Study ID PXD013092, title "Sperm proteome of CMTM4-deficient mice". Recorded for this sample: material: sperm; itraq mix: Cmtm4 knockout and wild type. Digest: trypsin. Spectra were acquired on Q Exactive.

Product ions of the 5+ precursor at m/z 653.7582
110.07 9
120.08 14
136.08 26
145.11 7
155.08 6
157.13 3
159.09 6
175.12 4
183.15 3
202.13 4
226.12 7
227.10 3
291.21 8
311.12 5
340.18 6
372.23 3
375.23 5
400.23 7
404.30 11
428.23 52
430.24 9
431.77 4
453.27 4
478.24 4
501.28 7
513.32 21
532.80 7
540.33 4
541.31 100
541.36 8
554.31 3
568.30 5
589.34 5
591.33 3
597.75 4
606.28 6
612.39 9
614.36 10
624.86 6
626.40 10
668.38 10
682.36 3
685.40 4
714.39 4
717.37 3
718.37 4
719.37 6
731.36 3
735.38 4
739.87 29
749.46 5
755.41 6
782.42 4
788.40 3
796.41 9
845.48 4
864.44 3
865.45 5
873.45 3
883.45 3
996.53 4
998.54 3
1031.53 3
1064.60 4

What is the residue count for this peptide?
Its length is 30 residues.

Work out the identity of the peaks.
b14^2 739.87 | y2 404.30 | y11^2 668.38 | b5 614.36 | y4 612.39 | b3 430.24 | b15^2 796.41 | immonium H 110.07 | y3 541.36 | internal-PGA 226.12 | b4 501.28 | whole tag 145.11 | y8^2 532.80 | y10^2 624.86 | b11^2 568.30 | y9^2 589.34 | y5^2 375.23 | y5 749.46 | b7-NH3 782.42 | y8 1064.60 | y6^2 431.77 | b6 685.40 | b17^2 873.45 | b13^2 682.36 | b10 998.54 | b14-NH3^2 731.36 | b17-H2O^2 864.44

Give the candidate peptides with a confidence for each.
{"[iTRAQ4plex]-VADALANAAGHLDDLPGALSALSDLHAHK[iTRAQ4plex]L": "high, 99%"}

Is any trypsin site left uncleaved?
1, located after K29.

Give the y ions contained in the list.
y2, y3, y4, y5, y6, y8, y9, y10 and y11.